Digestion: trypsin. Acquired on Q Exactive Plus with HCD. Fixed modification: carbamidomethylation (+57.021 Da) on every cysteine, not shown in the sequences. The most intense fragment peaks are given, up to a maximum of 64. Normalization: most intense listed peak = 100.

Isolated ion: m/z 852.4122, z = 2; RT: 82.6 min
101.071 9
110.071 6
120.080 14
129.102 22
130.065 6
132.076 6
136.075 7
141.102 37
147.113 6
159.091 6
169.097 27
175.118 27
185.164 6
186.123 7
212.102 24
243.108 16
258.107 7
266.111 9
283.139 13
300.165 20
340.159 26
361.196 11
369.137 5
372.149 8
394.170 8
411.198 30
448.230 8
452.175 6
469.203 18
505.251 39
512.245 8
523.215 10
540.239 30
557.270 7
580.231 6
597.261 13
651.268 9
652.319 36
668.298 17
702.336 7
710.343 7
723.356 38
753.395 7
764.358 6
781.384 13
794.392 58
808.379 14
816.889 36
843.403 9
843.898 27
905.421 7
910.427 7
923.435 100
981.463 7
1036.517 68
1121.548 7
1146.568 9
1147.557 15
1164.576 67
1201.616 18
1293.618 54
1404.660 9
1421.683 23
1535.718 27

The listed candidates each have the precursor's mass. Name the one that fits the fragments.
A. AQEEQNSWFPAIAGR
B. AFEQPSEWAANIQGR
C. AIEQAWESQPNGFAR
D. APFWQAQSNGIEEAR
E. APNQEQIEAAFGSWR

E - APNQEQIEAAFGSWR.

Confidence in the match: very strong, 99%
Annotated peaks: {"101.071": "Q immonium", "120.080": "F immonium", "141.102": "a2", "159.091": "W immonium", "169.097": "b2", "175.118": "y1", "212.102": "internal PN", "243.108": "internal NQ", "258.107": "internal QE", "266.111": "b3-17", "283.139": "b3", "340.159": "internal PNQ", "361.196": "y2", "372.149": "internal NQE", "394.170": "b4-17", "411.198": "b4", "448.230": "y3", "469.203": "internal PNQE", "505.251": "y4", "512.245": "a5", "523.215": "b5-17", "540.239": "b5", "597.261": "internal PNQEQ", "651.268": "b6-17", "652.319": "y5", "668.298": "b6", "702.336": "y12-18^2", "710.343": "internal PNQEQI", "723.356": "y6", "764.358": "b7-17", "781.384": "b7", "794.392": "y7", "808.379": "y14-17^2", "816.889": "y14^2", "843.403": "prec-18^2", "843.898": "prec-17^2", "905.421": "y8-18", "910.427": "b8", "923.435": "y8", "981.463": "b9", "1036.517": "y9", "1146.568": "y10-18", "1147.557": "y10-17", "1164.576": "y10", "1293.618": "y11", "1404.660": "y12-17", "1421.683": "y12", "1535.718": "y13"}